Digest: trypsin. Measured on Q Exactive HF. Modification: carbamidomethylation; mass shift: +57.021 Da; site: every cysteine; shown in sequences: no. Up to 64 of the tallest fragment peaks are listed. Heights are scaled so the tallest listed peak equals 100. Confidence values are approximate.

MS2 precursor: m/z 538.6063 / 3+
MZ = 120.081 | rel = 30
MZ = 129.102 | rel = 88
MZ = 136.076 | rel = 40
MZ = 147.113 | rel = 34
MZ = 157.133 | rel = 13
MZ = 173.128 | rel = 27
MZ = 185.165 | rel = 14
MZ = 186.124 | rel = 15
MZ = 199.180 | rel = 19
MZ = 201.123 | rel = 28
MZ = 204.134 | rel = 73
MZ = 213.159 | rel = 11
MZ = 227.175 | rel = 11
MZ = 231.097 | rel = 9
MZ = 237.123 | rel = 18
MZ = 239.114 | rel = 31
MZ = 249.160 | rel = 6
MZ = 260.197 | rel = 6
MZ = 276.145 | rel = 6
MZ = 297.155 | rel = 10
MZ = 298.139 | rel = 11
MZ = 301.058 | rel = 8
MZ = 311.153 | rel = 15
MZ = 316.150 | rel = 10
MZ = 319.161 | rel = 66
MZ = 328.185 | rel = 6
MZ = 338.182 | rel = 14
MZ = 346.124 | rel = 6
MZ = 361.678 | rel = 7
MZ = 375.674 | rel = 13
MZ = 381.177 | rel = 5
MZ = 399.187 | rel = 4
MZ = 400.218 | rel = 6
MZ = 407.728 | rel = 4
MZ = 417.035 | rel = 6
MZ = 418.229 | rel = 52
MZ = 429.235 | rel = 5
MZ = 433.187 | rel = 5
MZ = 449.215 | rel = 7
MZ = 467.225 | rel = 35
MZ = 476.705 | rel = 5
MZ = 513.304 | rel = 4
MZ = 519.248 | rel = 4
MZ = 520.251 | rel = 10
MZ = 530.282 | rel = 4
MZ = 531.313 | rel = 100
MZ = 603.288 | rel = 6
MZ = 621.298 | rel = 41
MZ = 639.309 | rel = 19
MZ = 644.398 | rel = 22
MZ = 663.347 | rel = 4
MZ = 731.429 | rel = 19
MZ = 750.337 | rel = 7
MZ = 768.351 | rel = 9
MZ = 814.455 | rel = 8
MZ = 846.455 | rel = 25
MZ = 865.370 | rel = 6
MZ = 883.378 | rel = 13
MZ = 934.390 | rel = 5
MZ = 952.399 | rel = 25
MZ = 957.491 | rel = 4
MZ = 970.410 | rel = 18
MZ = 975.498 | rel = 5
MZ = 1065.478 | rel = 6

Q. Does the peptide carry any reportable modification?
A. No, none to report.

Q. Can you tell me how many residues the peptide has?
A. 15 residues long.

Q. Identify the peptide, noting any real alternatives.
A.
* HTVEATEDSIIVDGK	99%

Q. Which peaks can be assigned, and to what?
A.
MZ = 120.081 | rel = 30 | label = ?
MZ = 129.102 | rel = 88 | label = y1-H2O
MZ = 136.076 | rel = 40 | label = ?
MZ = 147.113 | rel = 34 | label = y1
MZ = 157.133 | rel = 13 | label = ?
MZ = 173.128 | rel = 27 | label = internal TV-CO
MZ = 185.165 | rel = 14 | label = internal IV-CO
MZ = 186.124 | rel = 15 | label = y2-H2O
MZ = 199.180 | rel = 19 | label = internal II-CO
MZ = 201.123 | rel = 28 | label = internal TV
MZ = 204.134 | rel = 73 | label = y2
MZ = 213.159 | rel = 11 | label = internal IV
MZ = 227.175 | rel = 11 | label = internal II
MZ = 231.097 | rel = 9 | label = internal TE
MZ = 237.123 | rel = 18 | label = ?
MZ = 239.114 | rel = 31 | label = b2
MZ = 249.160 | rel = 6 | label = ?
MZ = 260.197 | rel = 6 | label = ?
MZ = 276.145 | rel = 6 | label = ?
MZ = 297.155 | rel = 10 | label = ?
MZ = 298.139 | rel = 11 | label = internal DSI-H2O
MZ = 301.058 | rel = 8 | label = ?
MZ = 311.153 | rel = 15 | label = b6-H2O 2+
MZ = 316.150 | rel = 10 | label = internal DSI
MZ = 319.161 | rel = 66 | label = y3
MZ = 328.185 | rel = 6 | label = internal IVD
MZ = 338.182 | rel = 14 | label = b3
MZ = 346.124 | rel = 6 | label = internal TED
MZ = 361.678 | rel = 7 | label = ?
MZ = 375.674 | rel = 13 | label = b7-H2O 2+
MZ = 381.177 | rel = 5 | label = ?
MZ = 399.187 | rel = 4 | label = ?
MZ = 400.218 | rel = 6 | label = y4-H2O
MZ = 407.728 | rel = 4 | label = ?
MZ = 417.035 | rel = 6 | label = ?
MZ = 418.229 | rel = 52 | label = y4
MZ = 429.235 | rel = 5 | label = internal DSII
MZ = 433.187 | rel = 5 | label = b8-H2O 2+
MZ = 449.215 | rel = 7 | label = b4-H2O
MZ = 467.225 | rel = 35 | label = b4
MZ = 476.705 | rel = 5 | label = b9-H2O 2+
MZ = 513.304 | rel = 4 | label = y5-H2O
MZ = 519.248 | rel = 4 | label = ?
MZ = 520.251 | rel = 10 | label = b5-H2O
MZ = 530.282 | rel = 4 | label = ?
MZ = 531.313 | rel = 100 | label = y5
MZ = 603.288 | rel = 6 | label = ?
MZ = 621.298 | rel = 41 | label = b6-H2O
MZ = 639.309 | rel = 19 | label = b6
MZ = 644.398 | rel = 22 | label = y6
MZ = 663.347 | rel = 4 | label = ?
MZ = 731.429 | rel = 19 | label = y7
MZ = 750.337 | rel = 7 | label = b7-H2O
MZ = 768.351 | rel = 9 | label = b7
MZ = 814.455 | rel = 8 | label = ?
MZ = 846.455 | rel = 25 | label = y8
MZ = 865.370 | rel = 6 | label = b8-H2O
MZ = 883.378 | rel = 13 | label = b8
MZ = 934.390 | rel = 5 | label = ?
MZ = 952.399 | rel = 25 | label = b9-H2O
MZ = 957.491 | rel = 4 | label = y9-H2O
MZ = 970.410 | rel = 18 | label = b9
MZ = 975.498 | rel = 5 | label = y9
MZ = 1065.478 | rel = 6 | label = b10-H2O

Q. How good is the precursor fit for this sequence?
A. The m/z calculates to 538.6054, so the error is +1.6 ppm.

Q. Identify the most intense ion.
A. m/z 531.313 is labelled y5, which refers to the last 5 residues (IVDGK), charge 1+.

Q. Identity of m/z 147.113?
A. m/z 147.113 represents y1, namely the last residue (K), charge 1+.

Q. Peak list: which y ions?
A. y1, y2, y3, y4, y5, y6, y7, y8 and y9.